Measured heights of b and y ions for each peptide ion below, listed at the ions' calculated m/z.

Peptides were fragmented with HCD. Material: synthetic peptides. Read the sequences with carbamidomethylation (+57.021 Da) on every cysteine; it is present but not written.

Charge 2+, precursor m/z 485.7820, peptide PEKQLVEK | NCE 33
147.113	75	y1+
227.103	62	b2+
276.155	49	y2+
298.674	2	b5++
348.208	2	b6++
355.198	28	b3+
372.734	8	y6++
375.224	32	y3+
412.729	2	b7++
437.256	5	y7++
483.256	46	b4+
488.308	33	y4+
596.340	28	b5+
616.366	37	y5+
695.409	22	b6+
744.461	100	y6+
824.451	15	b7+
873.504	82	y7+

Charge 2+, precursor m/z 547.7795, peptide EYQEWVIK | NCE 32
147.113	97	y1+
260.197	100	y2+
359.265	55	y3+
401.727	7	y6++
545.345	71	y4+
674.387	84	y5+
802.446	66	y6+

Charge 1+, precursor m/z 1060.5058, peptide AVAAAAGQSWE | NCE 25
148.060	3	y1+
171.113	4	b2+
242.150	16	b3+
313.187	43	b4+
334.140	29	y2+
384.224	100	b5+
421.172	27	y3+
455.261	94	b6+
512.283	43	b7+
549.230	24	y4+
606.252	33	y5+
640.341	80	b8+
677.289	55	y6+
727.373	82	b9+
748.326	40	y7+
819.363	24	y8+
890.400	19	y9+
913.453	18	b10+

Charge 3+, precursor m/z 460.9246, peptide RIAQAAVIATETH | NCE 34
129.066	1	y2++
156.077	100	y1+
235.148	18	b4++
257.124	67	y2+
270.192	2	b2+
270.666	20	b5++
306.185	12	b6++
336.172	1	y6++
341.230	8	b3+
355.719	2	b7++
386.167	14	y3+
469.288	36	b4+
487.215	32	y4+
540.325	70	b5+
558.252	43	y5+
611.362	82	b6+
671.336	18	y6+
710.431	48	b7+
770.404	5	y7+
823.515	3	b8+

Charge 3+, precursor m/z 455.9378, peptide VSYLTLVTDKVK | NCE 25
147.113	4	y1+
187.108	19	b2+
246.181	2	y2+
295.679	3	y5++
345.213	5	y6++
350.171	2	b3+
374.276	5	y3+
401.755	2	y7++
452.279	14	y8++
463.255	1	b4+
489.303	6	y4+
508.821	21	y9++
564.303	2	b5+
590.351	92	y5+
633.869	100	y11++
677.387	4	b6+
689.419	26	y6+
802.503	14	y7+
903.551	26	y8+
1016.635	6	y9+
1120.625	2	b10+

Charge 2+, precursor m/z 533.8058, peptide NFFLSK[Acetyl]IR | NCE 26
175.119	4	y1+
262.119	33	b2+
288.203	4	y2+
329.716	1	y5++
403.250	3	y6++
409.187	36	b3+
458.309	7	y3+
476.784	3	y7++
522.271	2	b4+
545.341	45	y4+
658.425	61	y5+
805.493	100	y6+
952.561	1	y7+

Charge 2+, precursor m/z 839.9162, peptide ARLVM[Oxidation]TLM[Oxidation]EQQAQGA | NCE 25
147.076	3	y2+
228.146	7	b2+
275.135	53	y3+
341.230	3	b3+
346.172	27	y4+
401.236	1	b7++
440.298	30	b4+
474.231	19	y5+
474.754	5	b8++
539.275	8	b9++
587.333	30	b5+
602.289	9	y6+
603.305	25	b10++
667.334	75	b11++
688.381	12	b6+
702.852	100	b12++
731.332	6	y7+
766.882	61	b13++
795.392	47	b14++
801.465	50	b7+
878.367	10	y8+
948.501	36	b8+
991.451	2	y9+
1077.543	27	b9+
1092.499	3	y10+
1205.602	50	b10+
1239.534	3	y11+
1333.660	41	b11+
1404.697	51	b12+
1451.687	2	y13+

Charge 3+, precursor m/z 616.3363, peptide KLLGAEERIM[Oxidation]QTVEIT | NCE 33
120.066	100	y1+
233.150	31	y2+
242.186	11	b2+
355.270	13	b3+
362.192	2	y3+
412.292	3	b4+
449.261	4	b8++
483.329	5	b5+
505.803	4	b9++
579.321	18	b10++
612.372	8	b6+
643.350	22	b11++
693.874	59	b12++
741.414	3	b7+
743.408	42	b13++
807.930	91	b14++
864.472	6	b15++
897.515	3	b8+
1010.599	2	b9+
1157.635	4	b10+

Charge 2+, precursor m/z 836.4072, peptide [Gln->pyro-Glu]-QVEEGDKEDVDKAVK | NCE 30
147.113	55	y1+
211.108	18	b2+
246.181	64	y2+
317.218	74	y3+
340.150	35	b3+
445.313	88	y4+
469.193	17	b4+
516.290	37	y9++
526.214	6	b5+
560.340	21	y5+
573.804	6	y10++
602.314	68	y11++
641.241	10	b6+
659.409	36	y6+
666.836	53	y12++
678.302	3	b12++
713.820	100	b13++
731.357	28	y13++
763.354	79	b14++
774.436	32	y7+
898.379	26	b8+
903.478	48	y8+
1013.406	50	b9+
1031.573	27	y9+
1112.474	26	b10+
1146.600	9	y10+
1203.622	26	y11+
1227.501	88	b11+
1332.664	8	y12+
1355.596	29	b12+
1426.633	28	b13+
1525.702	16	b14+

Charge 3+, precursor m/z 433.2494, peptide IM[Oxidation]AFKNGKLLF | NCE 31
166.086	100	y1+
261.127	46	b2+
279.170	34	y2+
332.164	26	b3+
410.258	11	y7++
453.747	24	b8++
483.792	13	y8++
510.289	38	b9++
519.311	28	y9++
577.371	14	y5+
592.828	48	y10++
691.414	22	y6+
819.509	20	y7+
906.487	13	b8+
966.577	15	y8+

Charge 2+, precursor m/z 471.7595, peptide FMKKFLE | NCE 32
148.060	55	y1+
261.145	14	y2+
279.116	10	b2+
341.691	3	b5++
398.233	31	b6++
407.211	4	b3+
408.213	7	y3+
535.306	21	b4+
536.308	41	y4+
664.403	100	y5+
682.375	20	b5+
795.443	46	y6+